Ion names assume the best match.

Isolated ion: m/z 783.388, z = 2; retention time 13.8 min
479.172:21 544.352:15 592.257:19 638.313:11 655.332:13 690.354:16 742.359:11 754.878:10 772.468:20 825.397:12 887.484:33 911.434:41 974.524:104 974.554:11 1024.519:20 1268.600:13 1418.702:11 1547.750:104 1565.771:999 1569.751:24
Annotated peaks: y4 544.35; y6 +LD 772.47; y7 +D 887.48; y8 +S 974.52; y11(2+) +EYI 690.35; y12(2+) +E 754.88; b4 479.17; b5 +I 592.26; precursor 1565.77
Proposed sequence: GEEYISDLDQLRK [0.99]
Monoisotopic mass: 1564.7733 Da
Explained intensity: 82%
Protein match: Glycogen phosphorylase, muscle form (PYGM, P00489)
Organism: Oryctolagus cuniculus
Residues the ladder does not order: E3-Y4, L8-D9, Q10-K13

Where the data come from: Species: Homo sapiens. Enzymatic digestion was performed using trypsin. Fragmentation by CID; spectra measured on timsTOF Pro.